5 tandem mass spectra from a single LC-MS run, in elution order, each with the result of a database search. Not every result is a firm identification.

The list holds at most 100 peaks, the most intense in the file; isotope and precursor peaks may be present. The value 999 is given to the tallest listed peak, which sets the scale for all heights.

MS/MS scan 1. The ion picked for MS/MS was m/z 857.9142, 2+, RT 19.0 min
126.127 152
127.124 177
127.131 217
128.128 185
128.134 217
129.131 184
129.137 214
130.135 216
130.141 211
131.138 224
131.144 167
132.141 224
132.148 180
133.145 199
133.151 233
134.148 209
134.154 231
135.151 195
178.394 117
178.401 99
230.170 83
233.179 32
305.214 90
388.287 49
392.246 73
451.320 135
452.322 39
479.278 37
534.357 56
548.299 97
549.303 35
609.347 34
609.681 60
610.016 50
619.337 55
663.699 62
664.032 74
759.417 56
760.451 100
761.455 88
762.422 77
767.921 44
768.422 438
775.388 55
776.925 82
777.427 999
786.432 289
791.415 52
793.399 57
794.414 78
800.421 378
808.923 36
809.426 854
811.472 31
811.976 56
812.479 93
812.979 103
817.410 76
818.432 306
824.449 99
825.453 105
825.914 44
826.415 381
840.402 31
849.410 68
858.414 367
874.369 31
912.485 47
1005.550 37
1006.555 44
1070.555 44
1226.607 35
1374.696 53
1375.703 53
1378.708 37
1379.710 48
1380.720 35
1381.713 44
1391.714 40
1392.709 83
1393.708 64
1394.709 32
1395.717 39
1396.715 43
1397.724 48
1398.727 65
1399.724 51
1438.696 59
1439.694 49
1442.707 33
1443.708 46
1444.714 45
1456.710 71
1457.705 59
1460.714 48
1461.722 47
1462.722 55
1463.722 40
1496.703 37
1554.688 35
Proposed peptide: (tmtpro)-SSS(ph)ASSPEM(ox)K(tmtpro)
Confidence: 80%
Alternatives: other, probability 20%
Observed mass: 1713.814 Da
Assignments:
mz,ion
133.151,tag reporter
134.154,tag reporter
132.141,tag reporter
131.138,tag reporter
127.131,tag reporter
128.134,tag reporter
130.135,tag reporter
129.137,tag reporter
130.141,tag reporter
134.148,tag reporter
133.145,tag reporter
135.151,tag reporter
128.128,tag reporter
129.131,tag reporter
132.148,tag reporter
127.124,tag reporter
131.144,tag reporter
126.127,tag reporter
451.320,y1
760.451,y4-CH4SO
824.449,y4
548.299,b3-H3PO4
305.214,tag ion
761.455,y4-CH4SO 13C
392.246,b1
849.410,prec-NH3^2+
793.399,b6-H3PO4
534.357,y2-CH4SO
619.337,b4-H3PO4
1006.555,y7-CH4SO 13C
825.914,prec-CH4SO^2+
452.322,y1 13C
479.278,b2
1005.550,y7-CH4SO
808.923,prec-H3PO4^2+
549.303,b3-H3PO4 13C

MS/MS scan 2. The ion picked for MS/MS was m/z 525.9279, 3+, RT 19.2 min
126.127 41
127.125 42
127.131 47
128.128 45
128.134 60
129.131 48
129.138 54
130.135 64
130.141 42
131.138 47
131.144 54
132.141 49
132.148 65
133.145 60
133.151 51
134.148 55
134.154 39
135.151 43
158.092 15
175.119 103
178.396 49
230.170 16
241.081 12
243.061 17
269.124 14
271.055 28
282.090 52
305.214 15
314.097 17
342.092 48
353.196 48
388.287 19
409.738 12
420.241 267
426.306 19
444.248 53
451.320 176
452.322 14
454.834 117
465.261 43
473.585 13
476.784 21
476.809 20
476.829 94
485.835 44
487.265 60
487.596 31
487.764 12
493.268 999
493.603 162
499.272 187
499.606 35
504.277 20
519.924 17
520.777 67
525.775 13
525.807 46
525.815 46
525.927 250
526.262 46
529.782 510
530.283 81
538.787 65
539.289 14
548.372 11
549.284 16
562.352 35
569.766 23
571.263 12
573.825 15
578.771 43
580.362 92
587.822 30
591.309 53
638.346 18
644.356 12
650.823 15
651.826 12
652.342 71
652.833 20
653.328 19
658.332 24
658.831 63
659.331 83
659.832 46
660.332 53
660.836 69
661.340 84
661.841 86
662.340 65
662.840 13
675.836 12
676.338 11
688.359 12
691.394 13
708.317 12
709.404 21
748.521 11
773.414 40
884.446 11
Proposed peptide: (tmtpro)-DERLS(ph)SSLER
Confidence: 99%
Alternatives: none
Modifications: a TMTpro tag on the N-terminus and phosphorylation on S5
Theoretical neutral mass: 1574.7626 Da
Precursor error: -0.5 ppm
Cleavages seen: 7 of 9
Organism: Homo sapiens
Observed mass: 1574.762 Da
Order taken from the database: S7-E9
Assignments:
mz,ion
493.268,prec-H3PO4^3+
529.782,y9-H3PO4^2+
420.241,b1
525.927,prec^3+
493.603,prec-H3PO4^3+ 13C
175.119,y1
530.283,y9-H3PO4^2+ 13C
652.342,b9-H3PO4^2+
132.148,tag reporter
130.135,tag reporter
128.134,tag reporter
133.145,tag reporter
134.148,tag reporter
131.144,tag reporter
129.138,tag reporter
444.248,b5-H3PO4^2+
591.309,y5
133.151,tag reporter
132.141,tag reporter
353.196,b3^2+
129.131,tag reporter
131.138,tag reporter
127.131,tag reporter
526.262,prec^3+ 13C
128.128,tag reporter
578.771,y9^2+
135.151,tag reporter
465.261,y8-H3PO4^2+
130.141,tag reporter
127.125,tag reporter
126.127,tag reporter
773.414,y7-H3PO4
134.154,tag reporter
587.822,b8-H3PO4^2+
569.766,y9-H2O^2+
504.277,y4
519.924,prec-H2O^3+
549.284,b2
305.214,tag ion
158.092,y1-NH3
688.359,b3-NH3
571.263,b7-H2O^2+
409.738,b4^2+

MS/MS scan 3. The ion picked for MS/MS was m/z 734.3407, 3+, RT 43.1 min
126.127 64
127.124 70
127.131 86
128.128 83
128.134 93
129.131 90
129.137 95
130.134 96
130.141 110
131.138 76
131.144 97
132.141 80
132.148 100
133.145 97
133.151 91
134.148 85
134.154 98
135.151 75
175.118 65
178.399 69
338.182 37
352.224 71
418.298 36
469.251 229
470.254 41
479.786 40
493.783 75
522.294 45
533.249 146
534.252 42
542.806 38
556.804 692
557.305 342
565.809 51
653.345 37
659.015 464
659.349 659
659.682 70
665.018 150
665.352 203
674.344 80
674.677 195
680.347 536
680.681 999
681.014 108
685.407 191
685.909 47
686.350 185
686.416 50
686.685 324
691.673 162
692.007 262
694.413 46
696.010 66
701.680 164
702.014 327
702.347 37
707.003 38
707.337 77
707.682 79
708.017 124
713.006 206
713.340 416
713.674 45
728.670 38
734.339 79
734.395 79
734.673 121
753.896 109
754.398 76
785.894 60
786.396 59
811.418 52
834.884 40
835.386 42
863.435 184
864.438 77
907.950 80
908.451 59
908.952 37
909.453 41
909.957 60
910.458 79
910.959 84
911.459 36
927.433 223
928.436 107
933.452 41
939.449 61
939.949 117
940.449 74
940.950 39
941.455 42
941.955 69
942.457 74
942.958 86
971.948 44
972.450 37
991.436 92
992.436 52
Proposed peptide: (tmtpro)-IERPGEGS(ph)PM(ox)VDNPM(ox)R
Confidence: 99%
Alternatives: none
Modifications: a TMTpro tag on the N-terminus, phosphorylation on S8, oxidation on M10 and oxidation on M15
Theoretical neutral mass: 2199.9978 Da
Precursor error: +1.1 ppm
Cleavages seen: 7 of 15
Organism: Homo sapiens
Observed mass: 2200.000 Da
Order taken from the database: E2-R3, P4-E6, P9-D12, N13-M15
Assignments:
mz,ion
556.804,b8-H3PO4^2+
713.340,prec-CH4SO^3+ 13C
557.305,b8-H3PO4^2+ 13C
702.014,prec-H3PO4^3+ 13C
469.251,y4-CH4SO
927.433,y8-CH4SO
713.006,prec-CH4SO^3+
701.680,prec-H3PO4^3+
533.249,y4
734.673,prec^3+ 13C
130.141,tag reporter
928.436,y8-CH4SO 13C
132.148,tag reporter
134.154,tag reporter
133.145,tag reporter
131.144,tag reporter
130.134,tag reporter
129.137,tag reporter
128.134,tag reporter
991.436,y8
133.151,tag reporter
129.131,tag reporter
127.131,tag reporter
134.148,tag reporter
128.128,tag reporter
132.141,tag reporter
734.339,prec^3+
131.138,tag reporter
493.783,b6^2+
135.151,tag reporter
352.224,b3^2+
127.124,tag reporter
175.118,y1
126.127,tag reporter
785.894,b12-H3PO4^2+
786.396,b12-H3PO4^2+ 13C
992.436,y8 13C
522.294,b7^2+
713.674,prec-CH4SO^3+ 13C2
534.252,y4 13C
835.386,b12^2+ 13C
470.254,y4-CH4SO 13C
834.884,b12^2+
728.670,prec-NH3^3+
702.347,prec-H3PO4^3+ 13C2
418.298,b1

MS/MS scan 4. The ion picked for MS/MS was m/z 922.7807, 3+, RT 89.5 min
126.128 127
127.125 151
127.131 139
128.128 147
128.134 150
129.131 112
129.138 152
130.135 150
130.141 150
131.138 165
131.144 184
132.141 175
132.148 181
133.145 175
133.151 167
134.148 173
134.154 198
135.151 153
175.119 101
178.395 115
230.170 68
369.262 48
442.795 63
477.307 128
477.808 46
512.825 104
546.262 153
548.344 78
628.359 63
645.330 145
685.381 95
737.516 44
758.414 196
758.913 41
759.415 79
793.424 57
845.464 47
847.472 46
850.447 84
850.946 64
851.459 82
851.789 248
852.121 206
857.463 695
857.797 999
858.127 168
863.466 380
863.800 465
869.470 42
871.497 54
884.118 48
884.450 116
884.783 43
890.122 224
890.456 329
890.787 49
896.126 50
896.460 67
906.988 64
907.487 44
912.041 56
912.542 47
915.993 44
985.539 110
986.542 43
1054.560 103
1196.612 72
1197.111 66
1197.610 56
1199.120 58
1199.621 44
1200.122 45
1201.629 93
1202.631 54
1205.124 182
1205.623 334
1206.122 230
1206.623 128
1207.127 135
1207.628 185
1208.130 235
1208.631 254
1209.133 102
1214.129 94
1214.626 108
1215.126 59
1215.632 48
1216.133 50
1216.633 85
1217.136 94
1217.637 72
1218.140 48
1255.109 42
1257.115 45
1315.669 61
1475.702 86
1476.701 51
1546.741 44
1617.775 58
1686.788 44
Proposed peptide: (tmtpro)-K(tmtpro)FS(ph)AAC(cam)NFS(ph)NILVNQER
Confidence: 99%
Alternatives: none
Modifications: a TMTpro tag on the N-terminus, a TMTpro tag on K1, phosphorylation on S3, carbamidomethylation on C6 and phosphorylation on S9
Theoretical neutral mass: 2765.3258 Da
Precursor error: -2.0 ppm
Cleavages seen: 8 of 16
Organism: Homo sapiens
Observed mass: 2765.320 Da
Order taken from the database: S3-S9, N14-E16
Assignments:
mz,ion
890.456,prec-H3PO4^3+ 13C
890.122,prec-H3PO4^3+
134.154,tag reporter
758.414,y6
131.144,tag reporter
132.148,tag reporter
132.141,tag reporter
133.145,tag reporter
134.148,tag reporter
133.151,tag reporter
131.138,tag reporter
135.151,tag reporter
546.262,y4
129.138,tag reporter
127.125,tag reporter
130.135,tag reporter
130.141,tag reporter
128.134,tag reporter
128.128,tag reporter
645.330,y5
127.131,tag reporter
477.307,b3-H3PO4^2+
126.128,tag reporter
129.131,tag reporter
985.539,y8
512.825,b4-H3PO4^2+
1054.560,y9-H3PO4
175.119,y1
685.381,b7-H3PO4^2+
1201.629,y10-H3PO4
1475.702,y12-H3PO4
759.415,y6 13C
548.344,b5-H3PO4^2+
442.795,b2^2+
628.359,b6-H3PO4^2+
1315.669,y11-H3PO4
1617.775,y14-H3PO4
1202.631,y10-H3PO4 13C
871.497,y7
1476.701,y12-H3PO4 13C
890.787,prec-H3PO4^3+ 13C2
369.262,b1^2+
477.808,b3-H3PO4^2+ 13C
1546.741,y13-H3PO4
737.516,b1
986.542,y8 13C

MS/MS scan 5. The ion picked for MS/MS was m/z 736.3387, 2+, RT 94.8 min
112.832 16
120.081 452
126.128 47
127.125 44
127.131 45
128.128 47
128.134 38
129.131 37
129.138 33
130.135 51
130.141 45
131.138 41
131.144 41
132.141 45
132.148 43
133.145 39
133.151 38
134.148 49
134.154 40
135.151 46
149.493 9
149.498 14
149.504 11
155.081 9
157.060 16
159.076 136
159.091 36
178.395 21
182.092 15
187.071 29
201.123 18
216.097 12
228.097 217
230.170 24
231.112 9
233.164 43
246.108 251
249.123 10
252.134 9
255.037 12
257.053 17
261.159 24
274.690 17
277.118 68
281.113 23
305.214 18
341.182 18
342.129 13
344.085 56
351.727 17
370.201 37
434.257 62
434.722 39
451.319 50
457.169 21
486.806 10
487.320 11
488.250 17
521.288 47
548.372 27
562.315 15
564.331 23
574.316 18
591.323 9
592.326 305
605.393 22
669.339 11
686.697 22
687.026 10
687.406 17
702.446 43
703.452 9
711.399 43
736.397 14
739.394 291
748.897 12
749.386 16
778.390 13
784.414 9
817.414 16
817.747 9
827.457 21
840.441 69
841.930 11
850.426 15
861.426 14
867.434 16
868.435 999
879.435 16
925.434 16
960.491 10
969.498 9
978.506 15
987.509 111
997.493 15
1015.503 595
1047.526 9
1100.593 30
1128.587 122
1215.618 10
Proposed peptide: (tmtpro)-ESAFEFLSS(ph)A
Confidence: 99%
Alternatives: none
Modifications: a TMTpro tag on the N-terminus and phosphorylation on S9
Theoretical neutral mass: 1470.6604 Da
Precursor error: +1.6 ppm
Cleavages seen: 8 of 9
Organism: Homo sapiens
Observed mass: 1470.663 Da
Order taken from the database: S9-A10
Assignments:
mz,ion
868.435,b5
1015.503,b6
120.081,immonium F
592.326,b3
739.394,b4
246.108,y3-H3PO4
159.076,y2-H3PO4
1128.587,b7
987.509,a6
840.441,a5
277.118,internal FE
434.257,b1
344.085,y3
130.135,tag reporter
134.148,tag reporter
126.128,tag reporter
521.288,b2
128.128,tag reporter
135.151,tag reporter
130.141,tag reporter
127.131,tag reporter
132.141,tag reporter
127.125,tag reporter
132.148,tag reporter
711.399,a4
233.164,internal FL-CO
131.138,tag reporter
131.144,tag reporter
134.154,tag reporter
133.145,tag reporter
133.151,tag reporter
128.134,tag reporter
129.131,tag reporter
129.138,tag reporter
1100.593,a7
261.159,internal FL
564.331,a3
457.169,y4
574.316,b3-H2O
305.214,tag ion
201.123,internal LS
257.053,y2
850.426,b5-H2O
997.493,b6-H2O
255.037,internal SS(ph)
249.123,internal FE-CO
1215.618,b8

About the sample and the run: The specimen is from Homo sapiens. Digestion: trypsin. Fragmentation was carried out by HCD, with Orbitrap Fusion Lumos as the instrument.